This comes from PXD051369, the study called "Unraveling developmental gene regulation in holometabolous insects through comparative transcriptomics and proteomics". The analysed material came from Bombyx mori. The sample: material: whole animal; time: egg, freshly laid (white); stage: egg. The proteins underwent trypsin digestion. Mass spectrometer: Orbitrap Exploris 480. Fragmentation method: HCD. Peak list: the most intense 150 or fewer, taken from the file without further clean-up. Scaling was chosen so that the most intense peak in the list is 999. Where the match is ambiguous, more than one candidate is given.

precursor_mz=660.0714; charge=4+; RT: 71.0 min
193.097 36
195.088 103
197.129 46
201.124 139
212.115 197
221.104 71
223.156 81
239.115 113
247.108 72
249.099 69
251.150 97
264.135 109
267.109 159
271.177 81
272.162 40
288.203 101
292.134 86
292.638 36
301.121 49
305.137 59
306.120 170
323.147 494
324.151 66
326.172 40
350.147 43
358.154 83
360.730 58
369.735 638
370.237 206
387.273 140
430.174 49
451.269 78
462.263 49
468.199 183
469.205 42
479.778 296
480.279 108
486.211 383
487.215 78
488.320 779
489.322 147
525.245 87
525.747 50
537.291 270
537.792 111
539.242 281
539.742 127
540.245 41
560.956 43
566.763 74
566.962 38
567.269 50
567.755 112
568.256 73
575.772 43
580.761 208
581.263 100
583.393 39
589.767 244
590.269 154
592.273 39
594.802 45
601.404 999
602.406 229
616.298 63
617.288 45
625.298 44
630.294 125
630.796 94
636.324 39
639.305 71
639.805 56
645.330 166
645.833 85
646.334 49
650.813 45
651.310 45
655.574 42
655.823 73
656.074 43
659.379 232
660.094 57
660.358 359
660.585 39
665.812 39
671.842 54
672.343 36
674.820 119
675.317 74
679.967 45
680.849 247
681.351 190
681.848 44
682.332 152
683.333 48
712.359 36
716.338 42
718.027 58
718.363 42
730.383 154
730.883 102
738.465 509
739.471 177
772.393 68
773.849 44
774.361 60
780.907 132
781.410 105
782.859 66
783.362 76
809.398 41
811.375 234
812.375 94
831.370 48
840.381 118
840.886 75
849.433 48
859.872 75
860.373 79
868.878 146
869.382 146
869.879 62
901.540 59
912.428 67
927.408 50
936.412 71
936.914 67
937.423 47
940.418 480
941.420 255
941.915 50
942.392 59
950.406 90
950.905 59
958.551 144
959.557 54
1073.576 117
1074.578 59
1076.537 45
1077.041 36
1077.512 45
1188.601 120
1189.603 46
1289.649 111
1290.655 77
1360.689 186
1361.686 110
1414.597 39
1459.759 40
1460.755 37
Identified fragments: 288.203 y2+; 387.273 y3+; 488.320 y4+; 601.404 y5+; 738.465 y6+; 369.735 y6++; 451.269 y7++; 958.551 y8+; 479.778 y8++; 1073.576 y9+; 537.291 y9++; 1188.601 y10+; 594.802 y10++; 1289.649 y11+; 645.330 y11++; 1360.689 y12+; 680.849 y12++; 1459.759 y13+; 730.383 y13++; 780.907 y14++; 849.433 y15++; 1076.537 y19++; 718.027 y19+++; 323.147 b2+; 486.211 b3+; 292.134 b4++; 682.332 b5+; 811.375 b6+; 940.418 b7+; 539.242 b8++; 589.767 b9++; 639.305 b10++; 674.820 b11++; 782.859 b13++; 868.878 b15++; 950.406 b16++; 271.177 y2-NH3+; 583.393 y5-H2O+; 360.730 y6-H2O++; 636.324 y11-H2O++; 671.842 y12-H2O++; 305.137 b2-H2O+; 306.120 b2-NH3+; 468.199 b3-H2O+; 580.761 b9-H2O++; 630.294 b10-H2O++; 665.812 b11-H2O++; 716.338 b12-H2O++; 773.849 b13-H2O++; 831.370 b14-H2O++; 859.872 b15-H2O++; 912.428 a7+; 655.574 p-H2O++++; 655.823 p-NH3++++; 197.129 internal PV; 201.124 internal TV; 221.104 internal HT-H2O; 223.156 internal HL-CO; 239.115 internal HT; 249.099 internal EH-H2O; 251.150 internal HL; 267.109 internal EH; 272.162 internal TVA; 326.172 internal PVE; 358.154 internal GYH; 592.273 internal PVEEH; 292.638 b4++ M+1; 324.151 b2+ M+1; 370.237 y6++ M+1; 469.205 b3-H2O+ M+1; 480.279 y8++ M+1; 487.215 b3+ M+1; 489.322 y4+ M+1; 537.792 y9++ M+1; 539.742 b8++ M+1; 540.245 b8++ M+2; 581.263 b9-H2O++ M+1; 590.269 b9++ M+1; 602.406 y5+ M+1; 630.796 b10-H2O++ M+1; 639.805 b10++ M+1; 645.833 y11++ M+1; 646.334 y11++ M+2; 656.074 p-NH3++++ M+1; 672.343 y12-H2O++ M+1; 675.317 b11++ M+1; 681.351 y12++ M+1; 681.848 y12++ M+2; 683.333 b5+ M+1; 718.363 y19+++ M+1; 730.883 y13++ M+1; 739.471 y6+ M+1; 781.410 y14++ M+1; 783.362 b13++ M+1; 812.375 b6+ M+1; 860.373 b15-H2O++ M+1; 869.382 b15++ M+1; 869.879 b15++ M+2; 941.420 b7+ M+1; 950.905 b16++ M+1; 959.557 y8+ M+1; 1074.578 y9+ M+1; 1077.041 y19++ M+1; 1189.603 y10+ M+1; 1290.655 y11+ M+1; 1361.686 y12+ M+1; 1460.755 y13+ M+1
Best candidate: H[Carbamidomethyl]QYPVEEHTVATDDGYHLTVLR
Probability correct: 0.70
Close rivals: [Carbamidomethyl]-HQYPVEEHTVATDDGYHLTVLR (0.15)
These differ only in where the modification sits.
Protein's organism: Bombyx mori